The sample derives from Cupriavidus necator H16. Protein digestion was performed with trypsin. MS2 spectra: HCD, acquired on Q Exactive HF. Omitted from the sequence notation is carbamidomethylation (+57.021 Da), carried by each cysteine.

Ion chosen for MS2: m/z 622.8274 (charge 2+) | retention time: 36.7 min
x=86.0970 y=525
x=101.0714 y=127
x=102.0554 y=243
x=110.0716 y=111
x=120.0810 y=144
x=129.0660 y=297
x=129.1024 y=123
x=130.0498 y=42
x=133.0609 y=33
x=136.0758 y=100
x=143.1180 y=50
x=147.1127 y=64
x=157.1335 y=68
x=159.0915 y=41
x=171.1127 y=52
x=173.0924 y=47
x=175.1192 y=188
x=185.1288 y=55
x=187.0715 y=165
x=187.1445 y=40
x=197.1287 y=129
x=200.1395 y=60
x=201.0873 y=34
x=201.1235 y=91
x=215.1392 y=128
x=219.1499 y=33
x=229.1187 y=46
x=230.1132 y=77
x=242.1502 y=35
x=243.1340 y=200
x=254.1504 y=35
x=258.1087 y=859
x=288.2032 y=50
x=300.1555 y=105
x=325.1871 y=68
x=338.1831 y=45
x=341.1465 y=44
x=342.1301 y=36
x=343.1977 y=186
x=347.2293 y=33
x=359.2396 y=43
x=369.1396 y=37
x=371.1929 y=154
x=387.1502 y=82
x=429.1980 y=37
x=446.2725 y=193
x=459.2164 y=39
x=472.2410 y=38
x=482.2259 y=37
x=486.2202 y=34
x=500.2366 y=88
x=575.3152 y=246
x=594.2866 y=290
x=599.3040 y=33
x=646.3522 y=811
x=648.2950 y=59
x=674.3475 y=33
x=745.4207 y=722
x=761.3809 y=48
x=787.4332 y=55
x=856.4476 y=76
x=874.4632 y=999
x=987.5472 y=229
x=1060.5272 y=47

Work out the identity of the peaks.
175.1192 -> y1 +R; 288.2032 -> y2 +I; 359.2396 -> y3 +A; 446.2725 -> y4 +S; 575.3152 -> y5 +E; 646.3522 -> y6 +A; 745.4207 -> y7 +V; 874.4632 -> y8 +E; 987.5472 -> y9 +I; 129.0660 -> b2 +AG; 258.1087 -> b3 +E; 371.1929 -> b4 +I; 500.2366 -> b5 +E; 599.3040 -> b6 +V; 856.4476 -> y8-H2O; 482.2259 -> b5-H2O; 101.0714 -> a2; 230.1132 -> a3; 343.1977 -> a4; 472.2410 -> a5; 143.1180 -> internal-VA-CO; 157.1335 -> internal-AI-CO; 171.1127 -> internal-VA; 173.0924 -> internal-AE-CO; 185.1288 -> internal-AI; 187.0715 -> internal-GE; 201.0873 -> internal-AE; 201.1235 -> internal-EV-CO; 215.1392 -> internal-EI-CO; 229.1187 -> internal-EV; 243.1340 -> internal-EI; 300.1555 -> internal-GEI; 429.1980 -> internal-GEIE; 86.0970 -> imm(L/I); 102.0554 -> imm(E)

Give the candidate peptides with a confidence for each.
AGEIEVAESAIR
How sure: firm, 99%

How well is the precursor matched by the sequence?
A theoretical m/z of 622.8277 puts the error at -0.5 ppm.